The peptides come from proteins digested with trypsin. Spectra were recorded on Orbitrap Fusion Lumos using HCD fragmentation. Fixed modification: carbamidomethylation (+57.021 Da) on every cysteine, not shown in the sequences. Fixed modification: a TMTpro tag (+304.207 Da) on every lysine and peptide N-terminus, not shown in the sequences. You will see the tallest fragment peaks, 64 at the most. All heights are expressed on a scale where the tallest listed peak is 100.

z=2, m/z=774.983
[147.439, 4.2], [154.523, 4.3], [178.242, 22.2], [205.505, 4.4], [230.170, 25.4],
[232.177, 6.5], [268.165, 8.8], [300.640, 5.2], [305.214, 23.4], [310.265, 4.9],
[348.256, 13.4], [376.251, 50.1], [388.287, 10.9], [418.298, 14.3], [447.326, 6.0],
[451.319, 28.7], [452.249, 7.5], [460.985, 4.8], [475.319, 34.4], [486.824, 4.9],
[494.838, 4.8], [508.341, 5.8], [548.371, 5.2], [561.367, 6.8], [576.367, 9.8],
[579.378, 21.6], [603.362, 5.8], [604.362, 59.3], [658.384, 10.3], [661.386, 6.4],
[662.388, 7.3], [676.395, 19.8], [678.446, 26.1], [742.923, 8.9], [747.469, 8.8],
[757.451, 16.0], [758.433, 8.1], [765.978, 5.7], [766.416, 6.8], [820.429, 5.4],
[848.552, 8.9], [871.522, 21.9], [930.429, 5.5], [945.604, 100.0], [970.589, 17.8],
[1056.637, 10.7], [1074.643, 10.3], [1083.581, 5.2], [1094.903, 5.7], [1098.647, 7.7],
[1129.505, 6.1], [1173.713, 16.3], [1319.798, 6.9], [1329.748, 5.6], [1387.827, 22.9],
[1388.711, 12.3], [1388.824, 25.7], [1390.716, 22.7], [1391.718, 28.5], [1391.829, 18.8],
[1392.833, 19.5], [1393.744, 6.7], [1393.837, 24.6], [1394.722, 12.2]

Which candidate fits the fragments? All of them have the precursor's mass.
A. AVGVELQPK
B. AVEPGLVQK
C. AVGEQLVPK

Candidate B.

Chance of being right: 99%
Marked peaks: 451.319 is y1 | 579.378 is y2 | 678.446 is y3 | 848.552 is y5 | 945.604 is y6 | 1074.643 is y7 | 1173.713 is y8 | 376.251 is b1 | 475.319 is b2 | 604.362 is b3 | 758.433 is b5 | 871.522 is b6 | 970.589 is b7 | 1098.647 is b8 | 561.367 is y2-H2O | 1056.637 is y7-H2O | 348.256 is a1 | 447.326 is a2 | 576.367 is a3 | 765.978 is p-H2O++ | 268.165 is internal PGL | 305.214 is whole tag